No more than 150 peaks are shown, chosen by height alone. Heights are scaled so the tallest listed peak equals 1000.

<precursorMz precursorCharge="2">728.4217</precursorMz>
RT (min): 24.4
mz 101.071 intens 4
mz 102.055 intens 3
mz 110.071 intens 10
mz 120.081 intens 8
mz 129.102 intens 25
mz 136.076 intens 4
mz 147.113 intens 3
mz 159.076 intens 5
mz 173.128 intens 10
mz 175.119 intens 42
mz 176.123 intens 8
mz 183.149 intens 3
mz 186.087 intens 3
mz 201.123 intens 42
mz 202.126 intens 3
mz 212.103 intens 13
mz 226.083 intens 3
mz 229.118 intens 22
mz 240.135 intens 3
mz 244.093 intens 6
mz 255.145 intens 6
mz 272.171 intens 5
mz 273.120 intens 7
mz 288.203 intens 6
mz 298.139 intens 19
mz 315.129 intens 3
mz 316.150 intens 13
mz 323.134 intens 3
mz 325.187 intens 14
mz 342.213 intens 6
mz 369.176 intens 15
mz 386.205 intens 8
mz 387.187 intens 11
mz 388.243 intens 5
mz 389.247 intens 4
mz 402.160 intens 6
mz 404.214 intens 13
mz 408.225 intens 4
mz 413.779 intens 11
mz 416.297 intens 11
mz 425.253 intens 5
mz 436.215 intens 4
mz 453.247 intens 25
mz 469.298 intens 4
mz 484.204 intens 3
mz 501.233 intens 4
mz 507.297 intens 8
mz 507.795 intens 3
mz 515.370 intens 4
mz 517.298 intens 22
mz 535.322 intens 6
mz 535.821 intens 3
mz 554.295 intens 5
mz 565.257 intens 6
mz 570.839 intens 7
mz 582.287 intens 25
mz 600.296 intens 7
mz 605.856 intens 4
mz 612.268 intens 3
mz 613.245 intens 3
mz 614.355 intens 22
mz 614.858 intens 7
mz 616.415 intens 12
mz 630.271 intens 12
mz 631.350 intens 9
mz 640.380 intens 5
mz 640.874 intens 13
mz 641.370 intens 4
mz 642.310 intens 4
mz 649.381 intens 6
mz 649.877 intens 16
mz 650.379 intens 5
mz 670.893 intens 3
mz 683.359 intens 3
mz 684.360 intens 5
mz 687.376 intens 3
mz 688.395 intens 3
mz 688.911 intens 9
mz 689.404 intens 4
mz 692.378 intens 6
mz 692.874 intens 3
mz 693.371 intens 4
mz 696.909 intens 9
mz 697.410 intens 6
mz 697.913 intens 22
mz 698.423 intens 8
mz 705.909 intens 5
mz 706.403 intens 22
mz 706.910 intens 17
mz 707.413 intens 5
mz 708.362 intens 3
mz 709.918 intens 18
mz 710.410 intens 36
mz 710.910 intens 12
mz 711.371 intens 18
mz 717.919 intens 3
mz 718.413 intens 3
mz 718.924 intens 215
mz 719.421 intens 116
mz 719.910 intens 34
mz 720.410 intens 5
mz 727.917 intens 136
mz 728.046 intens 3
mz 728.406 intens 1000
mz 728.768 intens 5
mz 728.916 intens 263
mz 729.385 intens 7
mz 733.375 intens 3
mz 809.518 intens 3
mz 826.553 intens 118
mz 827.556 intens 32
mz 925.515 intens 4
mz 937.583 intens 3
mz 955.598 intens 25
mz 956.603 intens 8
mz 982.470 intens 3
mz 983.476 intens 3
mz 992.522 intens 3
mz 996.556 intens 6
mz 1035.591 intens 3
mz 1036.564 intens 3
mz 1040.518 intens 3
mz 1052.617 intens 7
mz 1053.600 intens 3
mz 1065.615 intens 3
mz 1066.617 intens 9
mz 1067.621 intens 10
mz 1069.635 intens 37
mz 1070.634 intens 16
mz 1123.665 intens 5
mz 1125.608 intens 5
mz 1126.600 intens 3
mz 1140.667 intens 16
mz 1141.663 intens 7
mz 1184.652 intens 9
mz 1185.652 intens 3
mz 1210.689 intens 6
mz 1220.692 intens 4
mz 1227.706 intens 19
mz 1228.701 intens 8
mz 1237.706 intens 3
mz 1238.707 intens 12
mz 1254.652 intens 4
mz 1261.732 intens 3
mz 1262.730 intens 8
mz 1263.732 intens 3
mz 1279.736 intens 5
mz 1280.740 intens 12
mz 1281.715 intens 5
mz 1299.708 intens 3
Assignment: TVLEAVRTSINPR - probable, 90%
Modified residues: none | Chemical formula: C62H110N20O20 | Theoretical neutral mass: 1454.8205 Da | Mass error: +5.7 ppm | Explained intensity: 7% | Cleavages seen: 5 of 12 | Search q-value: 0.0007 | Protein's organism: Akkermansia muciniphila | Neutral mass: 1454.829 Da | Order not fixed by the main ion series: T1-V2, L3-E4, A5-R7, T8-N11
Assigned peaks: 102.055 is Imm-E, 173.128 is a(2), 175.119 is y(1), 176.123 is y(1) isotope, 201.123 is b(2), 202.126 is b(2) isotope, 255.145 is y(2)-17, 272.171 is y(2), 507.297 is y(9)^2, 507.795 is y(9)^2 isotope, 687.376 is y(6), 719.910 is prec-17^2, 720.410 is prec-17^2 isotope, 925.515 is y(8)-17, 996.556 is y(9)-17, 1052.617 is b(10)-18, 1053.600 is b(10)-17, 1125.608 is y(10)-17, 1184.652 is b(11), 1185.652 is b(11) isotope, 1237.706 is y(11)-18, 1281.715 is b(12)

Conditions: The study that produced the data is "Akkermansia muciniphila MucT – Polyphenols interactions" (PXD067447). Organism: Akkermansia muciniphila ATCC BAA-835. Digestion enzyme: trypsin. The spectra come from Orbitrap Exploris 480, and fragmentation was by HCD.